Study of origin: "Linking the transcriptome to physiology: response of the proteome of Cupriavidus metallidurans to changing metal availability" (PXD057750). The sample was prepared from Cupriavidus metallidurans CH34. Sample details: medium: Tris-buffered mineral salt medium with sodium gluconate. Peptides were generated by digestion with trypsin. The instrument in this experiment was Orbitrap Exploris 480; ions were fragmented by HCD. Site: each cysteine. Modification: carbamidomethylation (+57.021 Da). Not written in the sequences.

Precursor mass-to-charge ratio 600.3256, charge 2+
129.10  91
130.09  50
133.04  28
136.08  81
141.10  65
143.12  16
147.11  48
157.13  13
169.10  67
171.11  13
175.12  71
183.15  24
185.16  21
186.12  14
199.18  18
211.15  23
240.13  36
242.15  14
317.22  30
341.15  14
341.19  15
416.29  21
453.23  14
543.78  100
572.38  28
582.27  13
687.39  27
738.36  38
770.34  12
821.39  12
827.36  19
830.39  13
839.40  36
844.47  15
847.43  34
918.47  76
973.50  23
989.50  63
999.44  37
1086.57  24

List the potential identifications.
IPAACN(+0.98)GVVGIK
Certainty: 99%

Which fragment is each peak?
543.78 -> y11++, 129.10 -> y1-H2O, 918.47 -> y9, 989.50 -> y10, 130.09 -> y1-NH3, 147.11 -> y1, 240.13 -> internal PAA, 847.43 -> y8, 317.22 -> y3, 572.38 -> y6, 133.04 -> Imm-C(cam), 183.15 -> a2, 1086.57 -> y11, 211.15 -> b2, 416.29 -> y4

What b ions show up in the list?
b2.